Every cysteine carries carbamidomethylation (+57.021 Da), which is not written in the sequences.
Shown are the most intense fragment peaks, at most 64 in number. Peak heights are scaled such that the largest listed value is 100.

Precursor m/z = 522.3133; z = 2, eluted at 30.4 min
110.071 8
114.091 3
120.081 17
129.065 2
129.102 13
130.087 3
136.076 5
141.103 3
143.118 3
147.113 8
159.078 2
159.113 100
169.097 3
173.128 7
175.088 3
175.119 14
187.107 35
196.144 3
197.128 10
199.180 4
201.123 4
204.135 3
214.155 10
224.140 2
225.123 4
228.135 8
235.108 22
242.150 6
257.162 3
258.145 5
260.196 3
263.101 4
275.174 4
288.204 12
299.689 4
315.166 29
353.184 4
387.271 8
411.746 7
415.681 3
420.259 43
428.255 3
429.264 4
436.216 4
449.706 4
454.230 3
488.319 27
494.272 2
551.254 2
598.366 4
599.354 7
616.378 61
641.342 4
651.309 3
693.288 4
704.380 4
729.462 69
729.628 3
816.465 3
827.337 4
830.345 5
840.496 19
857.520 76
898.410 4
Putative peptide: SVQIQTVLR
ID confidence: 99%
PTMs: none; Molecular formula: C45H82N14O14; Intensity explained: 73%; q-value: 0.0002; Observed mass: 1042.612 Da
Explained peaks:
m/z 175.119: y1 +R
m/z 288.204: y2 +L
m/z 387.271: y3 +V
m/z 488.319: y4 +T
m/z 616.378: y5 +Q
m/z 729.462: y6 +I
m/z 857.520: y7 +Q
m/z 429.264: y7(2+)
m/z 187.107: b2 +SV
m/z 315.166: b3 +Q
m/z 428.255: b4 +I
m/z 598.366: y5-18
m/z 599.354: y5-17
m/z 299.689: y5-18(2+)
m/z 840.496: y7-17
m/z 420.259: y7-18(2+)
m/z 169.097: b2-18
m/z 159.113: a2
m/z 173.128: int(TV-28)
m/z 201.123: int(TV)
m/z 214.155: int(QI-28)
m/z 228.135: int(VQ)
m/z 242.150: int(QI)

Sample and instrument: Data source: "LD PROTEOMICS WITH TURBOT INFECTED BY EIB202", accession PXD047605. The sample was taken from Scophthalmus maximus. The protease here was trypsin. MS instrument: Q Exactive HF | fragmentation: HCD.